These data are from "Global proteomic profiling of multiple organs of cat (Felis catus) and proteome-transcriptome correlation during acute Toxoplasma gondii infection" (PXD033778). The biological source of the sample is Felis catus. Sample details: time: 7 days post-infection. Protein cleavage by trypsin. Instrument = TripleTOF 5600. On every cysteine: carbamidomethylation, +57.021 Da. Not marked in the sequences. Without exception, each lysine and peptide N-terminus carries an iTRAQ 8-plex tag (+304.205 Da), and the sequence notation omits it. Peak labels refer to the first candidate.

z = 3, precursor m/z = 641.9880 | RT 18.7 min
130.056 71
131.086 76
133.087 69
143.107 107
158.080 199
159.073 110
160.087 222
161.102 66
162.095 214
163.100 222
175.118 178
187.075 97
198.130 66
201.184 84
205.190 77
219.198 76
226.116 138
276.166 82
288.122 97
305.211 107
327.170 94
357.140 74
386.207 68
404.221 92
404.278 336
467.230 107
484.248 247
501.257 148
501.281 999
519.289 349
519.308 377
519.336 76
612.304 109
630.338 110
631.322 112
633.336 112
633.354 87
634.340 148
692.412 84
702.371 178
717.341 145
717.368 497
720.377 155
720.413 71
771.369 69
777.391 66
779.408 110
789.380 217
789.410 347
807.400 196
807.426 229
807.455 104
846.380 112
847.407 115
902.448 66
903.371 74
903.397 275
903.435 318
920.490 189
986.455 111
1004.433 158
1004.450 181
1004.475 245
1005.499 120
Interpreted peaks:
175.118: y1
276.166: y2
404.221: y3
501.281: y4
717.341: y6
846.380: y7
903.435: y8
1004.475: y9
404.278: b1
519.308: b2
633.354: b3
720.377: b4
807.426: b5
920.490: b6
484.248: y4-NH3
612.304: y5-H2O
986.455: y9-H2O
702.371: b4-H2O
789.410: b5-H2O
226.116: int(PQ)
305.211: intact tag
Interpretation: VDNSSLTGESEPQTR (near certain, 99%)
Modifications: only the fixed ones
Theoretical neutral mass: 1922.9488 Da
Backbone bonds with an ion: 13 of 14
Order taken from the database: S10-E11